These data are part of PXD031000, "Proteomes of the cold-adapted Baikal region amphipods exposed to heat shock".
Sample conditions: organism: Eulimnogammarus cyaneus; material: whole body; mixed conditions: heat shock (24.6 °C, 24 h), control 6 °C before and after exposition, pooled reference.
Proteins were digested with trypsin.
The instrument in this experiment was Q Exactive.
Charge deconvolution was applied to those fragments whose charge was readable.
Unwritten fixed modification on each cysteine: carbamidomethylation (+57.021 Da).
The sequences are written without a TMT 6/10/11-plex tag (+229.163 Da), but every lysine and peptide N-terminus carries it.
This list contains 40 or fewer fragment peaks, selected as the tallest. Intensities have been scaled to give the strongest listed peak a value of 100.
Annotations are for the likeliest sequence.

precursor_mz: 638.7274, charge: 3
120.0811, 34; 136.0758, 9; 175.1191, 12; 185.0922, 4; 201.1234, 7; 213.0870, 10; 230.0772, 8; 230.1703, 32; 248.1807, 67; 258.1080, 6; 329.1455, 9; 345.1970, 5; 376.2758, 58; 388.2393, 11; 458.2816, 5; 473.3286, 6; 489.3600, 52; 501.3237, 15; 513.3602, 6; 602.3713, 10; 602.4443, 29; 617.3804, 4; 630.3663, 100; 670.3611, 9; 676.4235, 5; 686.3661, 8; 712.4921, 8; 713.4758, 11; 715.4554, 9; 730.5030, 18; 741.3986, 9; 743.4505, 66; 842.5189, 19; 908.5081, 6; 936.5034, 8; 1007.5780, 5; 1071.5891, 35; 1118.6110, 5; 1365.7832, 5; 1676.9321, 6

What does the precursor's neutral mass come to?
From (m/z − 1.00728) × 3 we get 1913.160 Da.

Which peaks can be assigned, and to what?
230.0772 (int ND); 230.1703 (tag ion); 329.1455 (int VND); 376.2758 (y1); 388.2393 (b2); 473.3286 (a3); 489.3600 (y2); 501.3237 (b3); 602.3713 (a4); 602.4443 (y3); 630.3663 (b4); 712.4921 (y4-H2O); 713.4758 (y4-NH3); 715.4554 (a5); 730.5030 (y4); 743.4505 (b5); 842.5189 (b6); 1071.5891 (b8)

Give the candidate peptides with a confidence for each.
GTIEIVNDIQLLK
Match confidence: 0.99

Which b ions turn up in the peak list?
b2, b3, b4, b5, b6 and b8.

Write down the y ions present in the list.
y1, y2, y3 and y4.

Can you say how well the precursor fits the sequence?
Error 0.0 ppm vs. calculated m/z 638.7274.

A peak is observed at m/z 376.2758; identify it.
The signal at m/z 376.2758 is annotated y1: the last residue (K), charge 1+.